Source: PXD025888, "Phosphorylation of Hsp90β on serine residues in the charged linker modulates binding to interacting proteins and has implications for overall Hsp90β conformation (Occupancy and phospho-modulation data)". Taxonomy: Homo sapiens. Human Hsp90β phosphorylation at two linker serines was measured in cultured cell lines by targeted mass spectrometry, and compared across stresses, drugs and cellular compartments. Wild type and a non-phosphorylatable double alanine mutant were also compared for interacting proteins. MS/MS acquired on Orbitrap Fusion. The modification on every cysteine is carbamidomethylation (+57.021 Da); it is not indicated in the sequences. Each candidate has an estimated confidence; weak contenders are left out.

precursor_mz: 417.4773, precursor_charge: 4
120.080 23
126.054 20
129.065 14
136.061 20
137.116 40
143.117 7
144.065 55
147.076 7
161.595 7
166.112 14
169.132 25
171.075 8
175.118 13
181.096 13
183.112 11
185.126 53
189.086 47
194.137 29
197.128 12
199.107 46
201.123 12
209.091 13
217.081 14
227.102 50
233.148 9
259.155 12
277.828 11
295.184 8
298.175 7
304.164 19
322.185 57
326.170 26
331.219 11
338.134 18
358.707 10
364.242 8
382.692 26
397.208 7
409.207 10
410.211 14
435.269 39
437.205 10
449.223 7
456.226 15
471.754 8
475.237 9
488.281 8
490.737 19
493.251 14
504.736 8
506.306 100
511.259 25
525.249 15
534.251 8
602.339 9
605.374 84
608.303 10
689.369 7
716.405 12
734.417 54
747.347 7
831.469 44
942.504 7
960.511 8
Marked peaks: y1 +R[Label:13C(6)15N(4)] = 185.126 | y2 +H = 322.185 | y2^2 = 161.595 | y3 +I = 435.269 | y4 +A = 506.306 | y5 +V = 605.374 | y6 +E = 734.417 | y7 +P = 831.469 | y7^3 = 277.828 | y8 +E = 960.511 | b2 +DT = 217.081 | b4 +GK[Label:13C(6)15N(2)] = 410.211 | b5 +T = 511.259 | y6-H2O = 716.405 | y6-H2O^2 = 358.707 | y8-H2O = 942.504 | y8-H2O^2 = 471.754 | b5-H2O = 493.251 | b7-H2O = 689.369 | a2 = 189.086 | int(PV-CO) = 169.132 | int(TP-H2O) = 181.096 | int(GK[Label:13C(6)15N(2)]) = 194.137 | int(PV) = 197.128 | int(TP) = 199.107 | int(EP-H2O) = 209.091 | int(EP) = 227.102 | int(TGK[Label:13C(6)15N(2)]) = 295.184 | int(TPV) = 298.175 | int(PVE) = 326.170 | int(PEVA) = 397.208
Candidate: DTGK[Label:13C(6)15N(2)]TPVEPEVAIHR[Label:13C(6)15N(4)]
Probability correct: 99%
PTMs: a heavy SILAC label on K4 and a heavy SILAC label on R15
Chemical formula: C59[13C]12H117N15[15N]6O24
Share of listed intensity explained: 64%
Backbone bonds with an ion: 11 of 14
Source protein: Small ribosomal subunit protein uS10 (RPS20, P60866)
Taxon: Homo sapiens
Precursor neutral mass: 1665.880 Da